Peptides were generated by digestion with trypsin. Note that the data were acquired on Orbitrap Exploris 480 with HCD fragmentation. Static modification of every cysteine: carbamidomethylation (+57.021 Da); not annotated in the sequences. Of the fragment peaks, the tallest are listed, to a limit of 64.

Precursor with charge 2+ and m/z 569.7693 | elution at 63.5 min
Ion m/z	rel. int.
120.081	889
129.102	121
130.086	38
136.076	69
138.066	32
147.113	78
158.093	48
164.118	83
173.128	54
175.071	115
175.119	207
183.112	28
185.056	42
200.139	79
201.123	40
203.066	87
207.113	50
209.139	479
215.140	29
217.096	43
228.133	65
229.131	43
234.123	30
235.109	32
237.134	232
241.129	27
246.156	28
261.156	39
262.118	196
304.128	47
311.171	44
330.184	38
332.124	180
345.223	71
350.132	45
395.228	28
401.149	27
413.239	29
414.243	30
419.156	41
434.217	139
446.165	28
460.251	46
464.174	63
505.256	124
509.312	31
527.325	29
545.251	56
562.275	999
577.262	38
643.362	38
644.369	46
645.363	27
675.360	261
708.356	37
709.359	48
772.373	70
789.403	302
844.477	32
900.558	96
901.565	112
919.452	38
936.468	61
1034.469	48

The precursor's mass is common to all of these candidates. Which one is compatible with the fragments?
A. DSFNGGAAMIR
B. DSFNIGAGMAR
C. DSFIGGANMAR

B, that is, DSFNIGAGMAR.

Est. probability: 0.99
Peak assignments:
y6	562.28
immonium F	120.08
y8	789.40
y7	675.36
y1	175.12
int(FN)	262.12
b3-H2O	332.12
y4	434.22
y5	505.26
a2	175.07
b2	203.07
int(NI-CO)	200.14
y8-NH3	772.37
int(NI)	228.13
b4	464.17
y9	936.47
y6-NH3	545.25
int(SF-CO)	207.11
y1-NH3	158.09
b3	350.13
y2-NH3	229.13
int(SF-H2O)	217.10
b2-H2O	185.06
y9-NH3	919.45
b5	577.26
int(SF)	235.11
int(FN-CO)	234.12
b4-H2O	446.17
y2	246.16